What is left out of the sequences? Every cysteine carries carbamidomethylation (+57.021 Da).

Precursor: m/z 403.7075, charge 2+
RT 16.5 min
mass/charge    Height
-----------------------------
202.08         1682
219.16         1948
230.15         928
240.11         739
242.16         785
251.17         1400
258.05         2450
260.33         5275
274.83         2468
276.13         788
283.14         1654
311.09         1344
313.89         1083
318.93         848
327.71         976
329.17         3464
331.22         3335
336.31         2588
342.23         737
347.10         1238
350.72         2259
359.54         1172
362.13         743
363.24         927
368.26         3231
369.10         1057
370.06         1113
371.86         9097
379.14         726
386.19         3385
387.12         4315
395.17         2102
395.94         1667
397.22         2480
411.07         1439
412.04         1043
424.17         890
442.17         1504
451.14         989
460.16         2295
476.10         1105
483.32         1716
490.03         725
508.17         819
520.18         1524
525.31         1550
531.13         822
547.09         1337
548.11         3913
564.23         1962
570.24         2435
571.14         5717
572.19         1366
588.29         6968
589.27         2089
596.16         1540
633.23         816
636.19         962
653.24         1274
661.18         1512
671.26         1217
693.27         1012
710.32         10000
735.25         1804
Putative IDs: {"AM[+15.9949]QEAIK": "98%"}
Modified residues: oxidation on M2
Theoretical neutral mass: 805.4004 Da
Error: +0.1 ppm
Cleavages seen: 5 of 6
Neutral mass: 805.400 Da
Stretches of unproven order: I6-K7
Identified fragments:
| m/z | ion |
|---|---|
| 219.16 | b2 |
| 242.16 | y2-H2O |
| 260.33 | y2 |
| 329.17 | b3-H2O |
| 331.22 | y3 |
| 347.10 | b3 |
| 368.26 | y6++ |
| 460.16 | y4 |
| 476.10 | b4 |
| 547.09 | b5 |
| 588.29 | y5 |
| 589.27 | y5 isotope |
| 735.25 | y6 |

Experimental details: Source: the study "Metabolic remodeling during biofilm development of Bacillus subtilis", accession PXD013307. Taxon: Bacillus subtilis subsp. subtilis NCIB 3610 = ATCC 6051 = DSM 10. Sample details: strain: NCIB 3610; material: pellicle biofilm cells; time: 28 h. For digestion, trypsin was used. The spectra were recorded with HCD fragmentation. Fragment m/z values are accurate only to about 0.5.